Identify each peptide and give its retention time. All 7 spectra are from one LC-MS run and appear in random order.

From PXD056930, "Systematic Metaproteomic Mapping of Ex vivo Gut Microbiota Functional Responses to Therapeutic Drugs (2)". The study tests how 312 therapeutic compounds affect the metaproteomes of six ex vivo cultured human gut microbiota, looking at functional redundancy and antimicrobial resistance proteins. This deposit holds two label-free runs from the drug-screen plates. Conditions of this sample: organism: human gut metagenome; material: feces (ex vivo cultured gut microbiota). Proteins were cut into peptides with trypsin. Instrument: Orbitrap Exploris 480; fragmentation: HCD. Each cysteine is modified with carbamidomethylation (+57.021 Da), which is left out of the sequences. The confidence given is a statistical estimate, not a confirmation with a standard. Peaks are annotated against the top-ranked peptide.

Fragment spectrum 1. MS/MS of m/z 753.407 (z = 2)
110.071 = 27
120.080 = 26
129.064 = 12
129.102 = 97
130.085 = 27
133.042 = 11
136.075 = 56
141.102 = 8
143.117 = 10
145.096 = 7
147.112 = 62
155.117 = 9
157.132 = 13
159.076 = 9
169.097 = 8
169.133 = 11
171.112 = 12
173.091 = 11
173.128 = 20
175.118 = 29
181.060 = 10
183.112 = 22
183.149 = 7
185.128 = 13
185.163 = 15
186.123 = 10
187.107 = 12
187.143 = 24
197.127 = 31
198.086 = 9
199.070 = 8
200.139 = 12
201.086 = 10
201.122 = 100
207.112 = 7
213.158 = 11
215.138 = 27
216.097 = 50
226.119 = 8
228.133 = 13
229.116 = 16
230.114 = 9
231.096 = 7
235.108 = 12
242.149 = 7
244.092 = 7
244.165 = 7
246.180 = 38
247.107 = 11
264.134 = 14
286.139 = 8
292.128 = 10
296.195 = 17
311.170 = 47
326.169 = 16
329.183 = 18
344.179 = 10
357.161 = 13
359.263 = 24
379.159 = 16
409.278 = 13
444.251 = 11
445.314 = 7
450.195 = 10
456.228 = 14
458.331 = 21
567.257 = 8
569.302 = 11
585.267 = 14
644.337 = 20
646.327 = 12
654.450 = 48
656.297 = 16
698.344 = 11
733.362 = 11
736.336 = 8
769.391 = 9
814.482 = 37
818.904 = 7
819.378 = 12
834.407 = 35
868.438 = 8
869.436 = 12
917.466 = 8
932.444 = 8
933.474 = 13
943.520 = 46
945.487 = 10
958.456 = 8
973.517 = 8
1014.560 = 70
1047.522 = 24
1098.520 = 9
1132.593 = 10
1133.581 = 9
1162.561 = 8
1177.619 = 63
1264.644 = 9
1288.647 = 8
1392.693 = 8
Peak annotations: 201.122 b2 | 129.102 y1-H2O | 1014.560 y9 | 1177.619 y10 | 147.112 y1 | 136.075 immonium Y | 654.450 y6 | 311.170 b3-H2O | 943.520 y8 | 246.180 y2 | 814.482 y7 | 130.085 y1-NH3 | 359.263 y3 | 183.112 b2-H2O | 458.331 y4 | 173.128 a2 | 644.337 y11-H2O(2+) | 329.183 b3 | 296.195 int(PVV) | 379.159 int(SQY) | 456.228 int(CPVV) | 409.278 int(PVVI) | 133.042 immonium C(cam) | 450.195 int(SQYA) | 1288.647 y11-NH3
Candidates:
1. ISQYAECPVVIVK (99%)
RT (min): 30.3

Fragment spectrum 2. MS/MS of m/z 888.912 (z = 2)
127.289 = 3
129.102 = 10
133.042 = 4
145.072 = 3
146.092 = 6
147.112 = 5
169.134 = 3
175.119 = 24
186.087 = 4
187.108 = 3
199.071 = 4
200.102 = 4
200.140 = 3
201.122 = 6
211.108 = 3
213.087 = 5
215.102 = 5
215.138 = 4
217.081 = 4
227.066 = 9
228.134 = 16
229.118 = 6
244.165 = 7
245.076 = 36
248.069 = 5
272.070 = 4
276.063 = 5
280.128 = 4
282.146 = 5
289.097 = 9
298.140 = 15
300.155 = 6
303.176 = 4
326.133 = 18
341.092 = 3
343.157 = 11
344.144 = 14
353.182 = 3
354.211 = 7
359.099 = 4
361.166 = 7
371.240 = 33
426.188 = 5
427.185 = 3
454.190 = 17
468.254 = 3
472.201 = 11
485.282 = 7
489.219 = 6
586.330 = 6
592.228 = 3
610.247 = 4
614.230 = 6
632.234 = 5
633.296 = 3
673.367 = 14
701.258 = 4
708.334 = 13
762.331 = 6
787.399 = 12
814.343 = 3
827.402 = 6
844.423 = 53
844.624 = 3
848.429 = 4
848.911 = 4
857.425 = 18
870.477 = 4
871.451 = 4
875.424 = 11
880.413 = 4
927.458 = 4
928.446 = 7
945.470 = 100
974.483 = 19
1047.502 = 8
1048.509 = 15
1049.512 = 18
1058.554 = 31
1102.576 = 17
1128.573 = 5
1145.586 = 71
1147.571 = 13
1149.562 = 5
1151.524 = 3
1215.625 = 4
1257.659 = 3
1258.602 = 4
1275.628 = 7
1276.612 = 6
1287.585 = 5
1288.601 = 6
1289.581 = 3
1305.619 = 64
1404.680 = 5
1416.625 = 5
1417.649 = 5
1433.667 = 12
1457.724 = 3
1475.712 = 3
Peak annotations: 945.470 y9 | 1145.586 y11 | 1305.619 y12 | 844.423 y8 | 245.076 b2 | 371.240 y3 | 1058.554 y10 | 175.119 y1 | 326.133 b3-H2O | 454.190 b4-H2O | 228.134 int(VQ) | 673.367 y6 | 344.144 b3 | 708.334 y13-H2O(2+) | 787.399 y7 | 1433.667 y13 | 343.157 int(DVQ) | 472.201 b4 | 289.097 int(QC) | 227.066 b2-H2O | 928.446 y9-NH3 | 485.282 y4 | 354.211 y3-NH3 | 1288.601 y12-NH3 | 586.330 y5 | 827.402 y8-NH3 | 201.122 int(SI) | 1128.573 y11-NH3 | 632.234 b5 | 248.069 int(CS) | 215.102 int(DV) | 217.081 a2 | 701.258 b6-H2O | 133.042 immonium C(cam) | 215.138 int(IT) | 927.458 y9-H2O | 814.343 b7-H2O | 187.108 int(DV-CO) | 200.140 int(VQ-CO) | 468.254 y4-NH3
Candidates:
1. EDVQCSITGNSTNPVR (99%)
RT (min): 21.8

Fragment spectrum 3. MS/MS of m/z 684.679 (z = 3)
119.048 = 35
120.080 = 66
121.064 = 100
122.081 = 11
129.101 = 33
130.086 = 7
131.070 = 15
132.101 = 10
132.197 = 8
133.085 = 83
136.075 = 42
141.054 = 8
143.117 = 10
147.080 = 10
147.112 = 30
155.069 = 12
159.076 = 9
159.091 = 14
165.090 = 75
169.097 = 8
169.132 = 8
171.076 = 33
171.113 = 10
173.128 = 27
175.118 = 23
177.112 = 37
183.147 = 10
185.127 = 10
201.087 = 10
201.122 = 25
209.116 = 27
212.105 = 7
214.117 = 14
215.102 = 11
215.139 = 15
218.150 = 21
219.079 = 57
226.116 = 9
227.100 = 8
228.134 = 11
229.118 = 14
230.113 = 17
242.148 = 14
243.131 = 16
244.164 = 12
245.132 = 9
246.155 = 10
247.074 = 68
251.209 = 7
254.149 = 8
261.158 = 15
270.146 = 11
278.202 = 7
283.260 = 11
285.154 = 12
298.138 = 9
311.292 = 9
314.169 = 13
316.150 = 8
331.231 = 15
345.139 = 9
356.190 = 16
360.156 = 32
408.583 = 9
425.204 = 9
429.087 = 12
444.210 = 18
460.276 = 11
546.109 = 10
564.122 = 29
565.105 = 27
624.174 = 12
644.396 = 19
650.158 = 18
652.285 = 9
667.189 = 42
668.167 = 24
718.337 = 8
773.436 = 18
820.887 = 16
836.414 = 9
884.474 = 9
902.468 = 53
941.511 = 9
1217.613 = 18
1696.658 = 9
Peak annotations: 247.074 b2 | 120.080 immonium F | 219.079 a2 | 902.468 y8 | 129.101 y1-H2O | 360.156 b3 | 147.112 y1 | 201.122 y2-NH3 | 218.150 y2 | 644.396 y6 | 773.436 y7 | 1217.613 y11 | 230.113 int(TGA) | 331.231 y3 | 314.169 int(EAL) | 228.134 int(GAV) | 460.276 y4 | 298.138 int(VDT-H2O) | 884.474 y8-H2O | 316.150 int(VDT) | 130.086 y1-NH3
Candidates:
1. DMLFTGAVDTVEEALEIAK (99%)
RT (min): 55.7

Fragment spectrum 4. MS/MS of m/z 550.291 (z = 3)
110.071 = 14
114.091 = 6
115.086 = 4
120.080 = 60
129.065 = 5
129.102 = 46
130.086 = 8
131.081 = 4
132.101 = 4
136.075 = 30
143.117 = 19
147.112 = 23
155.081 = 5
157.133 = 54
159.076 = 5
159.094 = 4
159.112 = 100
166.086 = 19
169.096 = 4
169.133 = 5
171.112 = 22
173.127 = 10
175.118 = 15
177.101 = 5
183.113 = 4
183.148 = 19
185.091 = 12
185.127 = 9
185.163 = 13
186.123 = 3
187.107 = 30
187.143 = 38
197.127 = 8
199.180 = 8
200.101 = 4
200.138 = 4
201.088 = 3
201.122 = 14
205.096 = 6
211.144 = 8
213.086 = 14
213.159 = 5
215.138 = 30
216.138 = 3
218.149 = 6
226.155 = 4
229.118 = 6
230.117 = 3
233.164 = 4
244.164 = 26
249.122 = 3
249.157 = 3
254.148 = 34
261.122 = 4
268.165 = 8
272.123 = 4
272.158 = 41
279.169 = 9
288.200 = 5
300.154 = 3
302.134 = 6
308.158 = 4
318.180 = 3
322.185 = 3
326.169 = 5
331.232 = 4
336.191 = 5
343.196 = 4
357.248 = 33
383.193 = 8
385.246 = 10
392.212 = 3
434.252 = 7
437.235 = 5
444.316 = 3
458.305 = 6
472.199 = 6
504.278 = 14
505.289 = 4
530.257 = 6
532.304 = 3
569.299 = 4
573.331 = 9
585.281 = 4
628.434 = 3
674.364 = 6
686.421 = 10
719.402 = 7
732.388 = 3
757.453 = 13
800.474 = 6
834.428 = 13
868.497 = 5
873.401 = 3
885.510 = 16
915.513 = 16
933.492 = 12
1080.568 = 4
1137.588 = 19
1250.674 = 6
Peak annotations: 159.112 a2 | 120.080 immonium F | 129.102 y1-H2O | 136.075 immonium Y | 187.107 b2 | 244.164 y2 | 147.112 y1 | 1137.588 y10 | 504.278 y4 | 834.428 y7 | 933.492 y8 | 130.086 y1-NH3 | 383.193 int(DPLG) | 268.165 int(PLG) | 719.402 y6 | 302.134 b3 | 1250.674 y11 | 674.364 y12(2+) | 326.169 int(DPL) | 1080.568 y9 | 169.096 b2-H2O | 226.155 y2-H2O | 569.299 b6 | 318.180 int(LGF)
Candidates:
1. SVDPLGFVDSKPYPK (99%)
RT (min): 37.2

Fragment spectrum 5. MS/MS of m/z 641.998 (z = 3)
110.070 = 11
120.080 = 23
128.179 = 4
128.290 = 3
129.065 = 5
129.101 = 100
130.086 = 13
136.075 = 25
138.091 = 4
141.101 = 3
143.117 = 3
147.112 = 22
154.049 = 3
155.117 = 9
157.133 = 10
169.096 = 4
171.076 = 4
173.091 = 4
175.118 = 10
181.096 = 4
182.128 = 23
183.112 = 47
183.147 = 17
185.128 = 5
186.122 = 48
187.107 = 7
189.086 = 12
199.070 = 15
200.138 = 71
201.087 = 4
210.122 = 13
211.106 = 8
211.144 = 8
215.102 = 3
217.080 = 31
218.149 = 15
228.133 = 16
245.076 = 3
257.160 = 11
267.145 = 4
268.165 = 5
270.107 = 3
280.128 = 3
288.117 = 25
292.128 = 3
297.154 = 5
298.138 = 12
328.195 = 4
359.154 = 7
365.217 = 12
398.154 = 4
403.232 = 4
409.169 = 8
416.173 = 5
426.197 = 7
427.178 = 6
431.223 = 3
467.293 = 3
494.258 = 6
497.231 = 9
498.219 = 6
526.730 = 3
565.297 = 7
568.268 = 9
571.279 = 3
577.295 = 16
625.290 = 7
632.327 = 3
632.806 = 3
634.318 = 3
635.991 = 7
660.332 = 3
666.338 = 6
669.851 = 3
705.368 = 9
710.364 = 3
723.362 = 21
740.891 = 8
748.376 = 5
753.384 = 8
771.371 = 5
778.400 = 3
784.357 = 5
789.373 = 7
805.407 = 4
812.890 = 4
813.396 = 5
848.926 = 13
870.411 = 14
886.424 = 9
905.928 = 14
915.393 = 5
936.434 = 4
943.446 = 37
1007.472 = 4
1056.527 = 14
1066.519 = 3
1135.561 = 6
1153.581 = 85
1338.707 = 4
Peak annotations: 129.101 y1-H2O | 1153.581 y11 | 200.138 a2 | 186.122 int(GK) | 183.112 y3(2+) | 943.446 y9 | 217.080 int(SE) | 136.075 immonium Y | 288.117 int(SEA) | 120.080 immonium F | 147.112 y1 | 723.362 y7 | 183.147 int(PL-CO) | 577.295 y11(2+) | 228.133 b2 | 218.149 y2 | 199.070 int(SE-H2O) | 1056.527 y10 | 210.122 b2-H2O | 130.086 y1-NH3 | 848.926 y17(2+) | 365.217 y3 | 298.138 b3-NH3 | 189.086 int(SE-CO) | 257.160 int(AGK) | 497.231 b5-H2O | 886.424 y8 | 568.268 b6-H2O | 705.368 y14(2+) | 211.144 int(PL) | 211.106 b2-NH3 | 753.384 b8-H2O | 740.891 y15(2+) | 359.154 int(SEAA) | 187.107 int(VS) | 635.991 precursor-H2O(3+) | 625.290 b7-H2O | 565.297 y5 | 426.197 b4-H2O | 427.178 b4-NH3 | 1135.561 y11-H2O | 498.219 b5-NH3 | 666.338 y6 | 494.258 y4 | 268.165 int(PLG) | 771.371 b16-H2O(2+) | 129.065 int(AG) | 297.154 b3-H2O | 328.195 int(AAGK) | 201.087 int(EA) | 169.096 int(VS-H2O) | 805.407 y16(2+) | 1338.707 y13 | 173.091 int(TA) | 669.851 y13(2+) | 270.107 int(SEA-H2O)
Candidates:
1. QVSEAAGKPLGYGTAEFAK (99%)
RT (min): 26.9

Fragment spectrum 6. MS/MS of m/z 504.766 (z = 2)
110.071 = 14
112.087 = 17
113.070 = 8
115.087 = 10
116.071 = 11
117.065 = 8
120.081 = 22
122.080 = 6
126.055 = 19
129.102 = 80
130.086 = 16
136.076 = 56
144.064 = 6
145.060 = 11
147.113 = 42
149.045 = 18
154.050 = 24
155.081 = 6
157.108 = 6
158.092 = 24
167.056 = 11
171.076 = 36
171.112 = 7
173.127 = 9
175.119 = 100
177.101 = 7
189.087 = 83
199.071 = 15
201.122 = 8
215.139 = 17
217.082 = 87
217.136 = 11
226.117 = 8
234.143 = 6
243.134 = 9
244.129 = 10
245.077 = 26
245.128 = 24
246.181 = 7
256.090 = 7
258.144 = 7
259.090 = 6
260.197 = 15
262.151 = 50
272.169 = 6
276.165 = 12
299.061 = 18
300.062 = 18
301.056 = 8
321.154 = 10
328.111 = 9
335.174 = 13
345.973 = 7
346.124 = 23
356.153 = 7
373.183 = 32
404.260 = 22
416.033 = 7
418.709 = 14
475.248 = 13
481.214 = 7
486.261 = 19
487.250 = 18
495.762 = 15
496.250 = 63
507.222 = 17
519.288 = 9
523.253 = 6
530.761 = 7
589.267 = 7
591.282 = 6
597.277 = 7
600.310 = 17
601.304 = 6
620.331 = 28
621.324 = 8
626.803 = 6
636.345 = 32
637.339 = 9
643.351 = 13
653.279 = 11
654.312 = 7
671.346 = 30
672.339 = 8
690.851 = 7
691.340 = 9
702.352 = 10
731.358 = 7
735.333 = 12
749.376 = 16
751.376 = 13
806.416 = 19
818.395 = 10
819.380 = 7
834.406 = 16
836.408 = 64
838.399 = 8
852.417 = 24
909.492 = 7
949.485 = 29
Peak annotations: 175.119 y1 | 496.250 precursor-NH3(2+) | 136.076 immonium Y | 636.345 y5 | 373.183 b3 | 671.346 b6 | 158.092 y1-NH3 | 852.417 y7 | 806.416 a7 | 486.261 b4 | 600.310 b5 | 112.087 immonium R-NH3 | 834.406 b7 | 495.762 precursor-H2O(2+) | 751.376 y6 | 643.351 a6 | 321.154 y2-NH3 | 356.153 b3-NH3 | 654.312 b6-NH3 | 157.108 y1-H2O
Candidates:
1. RTDLNAYR (99%)
RT (min): 13.5

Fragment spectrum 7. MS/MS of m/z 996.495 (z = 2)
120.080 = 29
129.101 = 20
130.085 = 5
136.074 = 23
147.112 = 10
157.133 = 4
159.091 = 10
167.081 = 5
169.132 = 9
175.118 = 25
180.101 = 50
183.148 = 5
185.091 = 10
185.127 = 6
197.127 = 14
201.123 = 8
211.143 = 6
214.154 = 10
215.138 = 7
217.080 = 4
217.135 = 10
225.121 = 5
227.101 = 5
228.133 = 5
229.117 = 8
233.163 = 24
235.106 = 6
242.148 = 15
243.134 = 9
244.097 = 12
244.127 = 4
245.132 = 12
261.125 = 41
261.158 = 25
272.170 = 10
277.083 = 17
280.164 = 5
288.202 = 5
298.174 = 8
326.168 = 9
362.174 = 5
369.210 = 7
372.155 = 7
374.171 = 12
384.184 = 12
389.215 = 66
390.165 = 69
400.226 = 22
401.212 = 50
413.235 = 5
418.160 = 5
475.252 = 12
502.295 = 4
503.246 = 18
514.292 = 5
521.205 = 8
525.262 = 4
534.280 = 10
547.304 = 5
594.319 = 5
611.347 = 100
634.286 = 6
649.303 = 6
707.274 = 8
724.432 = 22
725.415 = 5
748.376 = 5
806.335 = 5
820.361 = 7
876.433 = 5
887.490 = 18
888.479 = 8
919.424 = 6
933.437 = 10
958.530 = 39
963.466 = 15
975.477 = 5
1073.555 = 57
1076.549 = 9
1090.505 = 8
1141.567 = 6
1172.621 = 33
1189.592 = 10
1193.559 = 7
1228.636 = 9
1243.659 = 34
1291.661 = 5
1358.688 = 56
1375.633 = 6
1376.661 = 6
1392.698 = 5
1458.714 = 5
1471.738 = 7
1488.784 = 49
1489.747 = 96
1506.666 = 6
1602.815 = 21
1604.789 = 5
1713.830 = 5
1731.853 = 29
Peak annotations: 611.347 y5 | 390.165 b3 | 1073.555 y9 | 1358.688 y12 | 401.212 y3 | 261.125 b2 | 958.530 y8 | 1243.659 y11 | 1172.621 y10 | 1731.853 y15 | 175.118 y1 | 136.074 immonium Y | 724.432 y6 | 1602.815 y14 | 503.246 b4 | 887.490 y7 | 277.083 int(M[+15.9949]E) | 197.127 b2-CH4SO | 245.132 int(LM) | 374.171 int(ELM) | 384.184 y3-NH3 | 475.252 a4 | 217.135 int(LM-CO) | 243.134 int(EL) | 326.168 b3-CH4SO | 521.205 int(M[+15.9949]ELM) | 820.361 b7 | 215.138 int(EL-CO) | 372.155 b3-H2O | 235.106 int(AY) | 634.286 b5 | 211.143 int(IP) | 919.424 b8 | 183.148 int(IP-CO) | 227.101 int(PE) | 1713.830 y15-H2O | 362.174 a3 | 594.319 y5-NH3 | 225.121 int(EL-H2O) | 514.292 y4
Candidates:
1. IM[+15.9949]ELMDAVDAYIPIPER (99%)
RT (min): 53.0